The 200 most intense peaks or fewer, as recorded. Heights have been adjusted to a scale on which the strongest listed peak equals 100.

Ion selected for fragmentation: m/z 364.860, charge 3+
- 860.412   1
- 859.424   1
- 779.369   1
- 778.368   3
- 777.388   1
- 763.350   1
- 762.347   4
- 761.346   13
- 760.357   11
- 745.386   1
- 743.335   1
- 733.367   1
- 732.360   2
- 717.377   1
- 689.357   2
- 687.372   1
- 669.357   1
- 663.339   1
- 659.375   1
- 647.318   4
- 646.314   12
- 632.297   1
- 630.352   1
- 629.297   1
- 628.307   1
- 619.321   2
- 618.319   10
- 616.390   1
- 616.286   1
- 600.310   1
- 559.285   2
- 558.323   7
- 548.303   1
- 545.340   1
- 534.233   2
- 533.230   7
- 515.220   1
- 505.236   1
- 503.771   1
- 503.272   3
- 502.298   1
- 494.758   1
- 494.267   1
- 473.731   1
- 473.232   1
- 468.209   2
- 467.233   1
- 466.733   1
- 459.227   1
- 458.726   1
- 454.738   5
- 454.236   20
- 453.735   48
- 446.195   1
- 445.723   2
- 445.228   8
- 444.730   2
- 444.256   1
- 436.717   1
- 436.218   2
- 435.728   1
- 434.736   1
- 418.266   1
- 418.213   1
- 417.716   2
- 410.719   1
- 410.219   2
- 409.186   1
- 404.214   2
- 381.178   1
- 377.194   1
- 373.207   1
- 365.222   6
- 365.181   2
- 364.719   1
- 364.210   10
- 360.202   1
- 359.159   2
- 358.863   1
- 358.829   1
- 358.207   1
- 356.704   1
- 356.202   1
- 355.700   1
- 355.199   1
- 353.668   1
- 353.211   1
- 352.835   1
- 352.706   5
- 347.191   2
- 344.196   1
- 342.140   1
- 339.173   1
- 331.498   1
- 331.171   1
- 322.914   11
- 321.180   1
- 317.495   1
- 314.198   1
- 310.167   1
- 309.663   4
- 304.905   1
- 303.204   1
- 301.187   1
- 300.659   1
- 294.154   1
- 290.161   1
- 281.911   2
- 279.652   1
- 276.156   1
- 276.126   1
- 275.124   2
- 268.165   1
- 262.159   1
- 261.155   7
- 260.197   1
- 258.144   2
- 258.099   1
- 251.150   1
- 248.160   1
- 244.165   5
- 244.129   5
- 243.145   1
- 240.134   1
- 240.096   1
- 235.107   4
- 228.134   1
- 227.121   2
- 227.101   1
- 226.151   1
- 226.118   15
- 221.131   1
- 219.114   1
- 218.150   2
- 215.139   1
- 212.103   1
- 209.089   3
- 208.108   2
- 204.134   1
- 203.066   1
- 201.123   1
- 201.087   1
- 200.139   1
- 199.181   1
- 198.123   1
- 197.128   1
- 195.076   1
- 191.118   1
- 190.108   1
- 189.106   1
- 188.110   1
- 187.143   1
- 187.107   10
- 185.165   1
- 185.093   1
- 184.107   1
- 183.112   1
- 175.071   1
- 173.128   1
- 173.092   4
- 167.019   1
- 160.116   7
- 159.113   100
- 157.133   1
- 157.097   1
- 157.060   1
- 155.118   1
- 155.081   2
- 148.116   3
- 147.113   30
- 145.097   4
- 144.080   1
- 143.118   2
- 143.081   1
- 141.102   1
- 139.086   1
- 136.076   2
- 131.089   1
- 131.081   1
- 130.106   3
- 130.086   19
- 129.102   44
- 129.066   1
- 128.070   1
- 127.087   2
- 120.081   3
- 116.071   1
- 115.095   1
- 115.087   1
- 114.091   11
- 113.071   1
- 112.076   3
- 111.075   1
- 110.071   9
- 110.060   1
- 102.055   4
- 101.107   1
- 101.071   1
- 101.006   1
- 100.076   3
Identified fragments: imm K = 101.107 | y1-H2O = 129.102 | y1-NH3 = 130.086 | y1-H2O 13C = 130.106 | y2++ = 131.081 | y1-NH3 13C = 131.089 | y1 = 147.113 | y1 13C = 148.116 | internal SS-H2O = 157.060 | a2 = 159.113 | a2 13C = 160.116 | internal SL-CO = 173.128 | internal SS = 175.071 | internal SL-H2O = 183.112 | b2 = 187.107 | b2 13C = 188.110 | internal LN-CO = 200.139 | internal SL = 201.123 | internal SD = 203.066 | internal LN = 228.134 | y2-H2O = 243.145 | y2-NH3 = 244.129 | y2 = 261.155 | y2 13C = 262.159 | internal RSS = 331.171 | y6-NH3++ = 344.196 | y6++ = 352.706 | y6++ 13C = 353.211 | y7++ = 410.219 | y7++ 13C = 410.719 | internal RSSL = 444.256 | y8-H2O++ = 444.730 | internal SDRS = 446.195 | y8++ = 453.735 | y8++ 13C = 454.236 | y8++ 13C2 = 454.738 | y9-H2O++ = 494.267 | y9-NH3++ = 494.758 | y9++ = 503.272 | y9++ 13C = 503.771 | y5 = 548.303 | b6 = 632.297 | y6-NH3 = 687.372
Ranking: {"SVSDRSSLNK": "firm, 99%"}
Modified residues: none; Molecular formula: C43H77N15O18; Intensity explained: 52%; Backbone bonds with an ion: 8 of 9; Source protein: Rho guanine nucleotide exchange factor 10-like protein (ARHGEF10L, Q9HCE6); Species: Homo sapiens; Measured neutral mass: 1091.558 Da; Order not shown by the fragments: S7-L8

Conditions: Sample organism: Homo sapiens. Experimental condition: material: colorectal tissue, microdissected cells (FFPE); clinical group: adenoma. Protease for the digest: trypsin. Acquired with HCD fragmentation.